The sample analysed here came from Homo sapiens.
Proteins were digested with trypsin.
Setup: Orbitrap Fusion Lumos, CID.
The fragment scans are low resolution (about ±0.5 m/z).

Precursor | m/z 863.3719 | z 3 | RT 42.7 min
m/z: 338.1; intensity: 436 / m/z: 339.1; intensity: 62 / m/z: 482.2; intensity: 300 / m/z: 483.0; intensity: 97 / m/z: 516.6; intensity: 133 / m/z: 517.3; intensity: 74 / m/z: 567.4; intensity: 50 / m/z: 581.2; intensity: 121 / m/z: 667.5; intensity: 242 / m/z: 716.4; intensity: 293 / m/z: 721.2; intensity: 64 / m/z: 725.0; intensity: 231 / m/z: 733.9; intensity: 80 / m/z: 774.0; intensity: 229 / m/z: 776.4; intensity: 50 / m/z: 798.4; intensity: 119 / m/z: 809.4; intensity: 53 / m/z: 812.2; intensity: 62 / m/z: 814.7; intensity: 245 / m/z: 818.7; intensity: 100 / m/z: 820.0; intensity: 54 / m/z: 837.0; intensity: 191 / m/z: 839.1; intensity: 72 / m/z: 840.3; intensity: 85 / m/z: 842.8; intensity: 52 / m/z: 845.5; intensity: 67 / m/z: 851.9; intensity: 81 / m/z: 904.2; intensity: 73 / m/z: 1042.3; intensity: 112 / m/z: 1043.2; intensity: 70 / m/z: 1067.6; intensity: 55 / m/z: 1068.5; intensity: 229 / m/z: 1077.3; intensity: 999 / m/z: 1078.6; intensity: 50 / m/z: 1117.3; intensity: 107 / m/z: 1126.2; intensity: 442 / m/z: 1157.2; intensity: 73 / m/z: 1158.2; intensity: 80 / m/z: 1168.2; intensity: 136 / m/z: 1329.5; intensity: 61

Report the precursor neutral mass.
2587.094 Da, i.e. (m/z − 1.00728) × 3.

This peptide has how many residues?
17 residues long.

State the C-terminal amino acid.
Arginine, symbol R.

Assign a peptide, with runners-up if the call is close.
(+229.16)-K(+229.16)FNDS(+79.97)EGDDTEETEDYR [99%]

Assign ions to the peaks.
1077.3: b15-H3PO4++; 1126.2: b15++; 338.1: y2; 482.2: b4++; 716.4: b8++ or b2-H2O; 667.5: b8-H3PO4++; 725.0: b9-H3PO4++; 774.0: b9++; 1068.5: b14++; 516.6: b5-H3PO4++; 581.2: b6-H3PO4++; 1042.3: y8; 1117.3: b15-H2O++ or b15-NH3++; 840.3: b11-H3PO4++; 1157.2: y9; 904.2: b12-H3PO4++; 1043.2: y8 isotope; 812.2: y6; 1329.5: y11